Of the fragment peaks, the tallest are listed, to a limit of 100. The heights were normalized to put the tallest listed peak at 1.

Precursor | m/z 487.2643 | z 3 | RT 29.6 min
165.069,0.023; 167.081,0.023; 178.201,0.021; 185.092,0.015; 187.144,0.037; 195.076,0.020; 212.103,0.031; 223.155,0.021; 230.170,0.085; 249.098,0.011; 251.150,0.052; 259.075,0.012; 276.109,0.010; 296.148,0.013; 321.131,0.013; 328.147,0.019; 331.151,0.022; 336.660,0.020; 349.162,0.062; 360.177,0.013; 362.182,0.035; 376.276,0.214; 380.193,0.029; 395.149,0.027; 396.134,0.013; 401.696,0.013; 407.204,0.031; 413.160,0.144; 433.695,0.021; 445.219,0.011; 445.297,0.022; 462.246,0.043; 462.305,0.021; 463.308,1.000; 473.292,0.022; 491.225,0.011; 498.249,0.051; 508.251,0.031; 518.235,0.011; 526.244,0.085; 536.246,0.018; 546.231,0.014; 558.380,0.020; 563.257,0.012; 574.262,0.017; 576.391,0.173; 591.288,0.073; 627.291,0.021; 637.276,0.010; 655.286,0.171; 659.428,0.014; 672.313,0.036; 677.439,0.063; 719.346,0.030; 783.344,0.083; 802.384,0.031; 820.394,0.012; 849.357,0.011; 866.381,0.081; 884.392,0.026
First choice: M(ox)QHLEQTLSK(tmt) (98%)
Molecular formula: C59[13C]4H107N16[15N]O20S
Theoretical neutral mass: 1458.7704 Da
Precursor error: +0.5 ppm
Matched intensity: 85%
Backbone bonds with an ion: 7 of 9
Order not shown by the fragments: M1-H3
Ion assignments: 212.103 b2-CH4SO, 223.155 y2-H2O++, 230.170 whole tag, 251.150 int(HL), 259.075 b2-NH3, 328.147 b5++, 349.162 b3-CH4SO, 362.182 int(HLE-H2O), 376.276 y1, 380.193 int(HLE), 395.149 b3-H2O, 396.134 b3-NH3, 413.160 b3, 433.695 b7-H2O++, 445.297 y2-H2O, 462.246 b4-CH4SO, 463.308 y2, 498.249 a4, 508.251 int(QHLE), 526.244 b4, 558.380 y3-H2O, 576.391 y3, 591.288 b5-CH4SO, 627.291 a5, 637.276 b5-H2O, 655.286 b5, 659.428 y4-H2O, 677.439 y4, 719.346 b6-CH4SO, 783.344 b6, 820.394 b7-CH4SO, 866.381 b7-H2O, 884.392 b7

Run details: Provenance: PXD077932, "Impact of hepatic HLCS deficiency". Sample source (organism): Mus musculus. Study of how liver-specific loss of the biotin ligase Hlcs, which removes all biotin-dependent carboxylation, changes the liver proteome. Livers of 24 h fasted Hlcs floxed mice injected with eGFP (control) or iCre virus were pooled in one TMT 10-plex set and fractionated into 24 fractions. The sample: run type: fraction series; material: liver; genotype: Hlcs floxed; time: 24 h fasted; tmt mix: eGFP-injected control and iCre-injected Hlcs liver knockout; fraction: 23. The protease here was trypsin. The measurements used Orbitrap Fusion Lumos as the mass spectrometer and HCD for fragmentation.